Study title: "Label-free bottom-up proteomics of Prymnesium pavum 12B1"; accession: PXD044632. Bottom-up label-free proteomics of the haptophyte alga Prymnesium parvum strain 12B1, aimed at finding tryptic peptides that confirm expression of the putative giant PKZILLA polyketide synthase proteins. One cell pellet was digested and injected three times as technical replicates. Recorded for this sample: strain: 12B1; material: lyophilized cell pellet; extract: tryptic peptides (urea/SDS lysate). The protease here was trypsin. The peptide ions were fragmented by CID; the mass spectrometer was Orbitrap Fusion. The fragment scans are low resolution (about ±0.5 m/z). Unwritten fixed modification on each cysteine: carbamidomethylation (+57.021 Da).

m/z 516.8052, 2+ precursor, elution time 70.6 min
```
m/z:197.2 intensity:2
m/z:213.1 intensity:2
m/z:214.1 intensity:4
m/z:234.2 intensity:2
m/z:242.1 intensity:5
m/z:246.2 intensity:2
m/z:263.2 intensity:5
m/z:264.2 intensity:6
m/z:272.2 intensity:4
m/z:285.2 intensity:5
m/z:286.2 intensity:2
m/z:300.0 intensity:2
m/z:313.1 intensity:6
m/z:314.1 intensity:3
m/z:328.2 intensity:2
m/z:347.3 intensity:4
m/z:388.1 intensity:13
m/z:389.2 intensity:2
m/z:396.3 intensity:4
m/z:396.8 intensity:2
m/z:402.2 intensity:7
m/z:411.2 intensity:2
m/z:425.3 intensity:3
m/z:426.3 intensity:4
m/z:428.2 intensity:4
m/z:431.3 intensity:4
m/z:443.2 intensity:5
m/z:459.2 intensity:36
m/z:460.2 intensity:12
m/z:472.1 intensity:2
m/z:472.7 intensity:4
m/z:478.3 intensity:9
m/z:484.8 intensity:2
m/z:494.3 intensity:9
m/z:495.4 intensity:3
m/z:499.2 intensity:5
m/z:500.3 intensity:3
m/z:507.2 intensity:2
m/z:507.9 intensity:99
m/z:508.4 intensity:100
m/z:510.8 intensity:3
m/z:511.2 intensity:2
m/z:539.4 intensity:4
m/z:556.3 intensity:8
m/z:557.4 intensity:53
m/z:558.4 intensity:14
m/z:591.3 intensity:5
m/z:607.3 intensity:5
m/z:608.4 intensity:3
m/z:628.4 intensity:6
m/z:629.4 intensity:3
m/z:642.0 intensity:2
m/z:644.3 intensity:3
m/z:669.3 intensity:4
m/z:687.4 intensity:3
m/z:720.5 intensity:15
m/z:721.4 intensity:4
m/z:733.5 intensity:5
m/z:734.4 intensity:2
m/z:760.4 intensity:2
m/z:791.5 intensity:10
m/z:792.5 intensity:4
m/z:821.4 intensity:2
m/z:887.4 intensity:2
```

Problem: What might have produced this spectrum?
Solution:
1. QLYAPILSK - high, 99%

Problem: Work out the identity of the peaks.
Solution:
ion	m/z
y2+	234.2
y3+	347.3
y5+	557.4
y6+	628.4
y7+	791.5
b2+	242.1
y5-H2O+	539.4
b3-NH3+	388.1
b4-NH3+	459.2
b5-NH3+	556.3
b6-NH3+	669.3
a2+	214.1
precursor-H2O++	507.9
b3-NH3+ 13C	389.2
y5+ 13C	558.4
y6+ 13C	629.4
y7+ 13C	792.5

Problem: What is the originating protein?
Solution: Importin N-terminal domain-containing protein (AB1Y20_007671, A0AB34IY86), residues 430 to 438.

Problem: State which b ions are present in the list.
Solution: b2.

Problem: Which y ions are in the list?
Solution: y2, y3, y5, y6 and y7.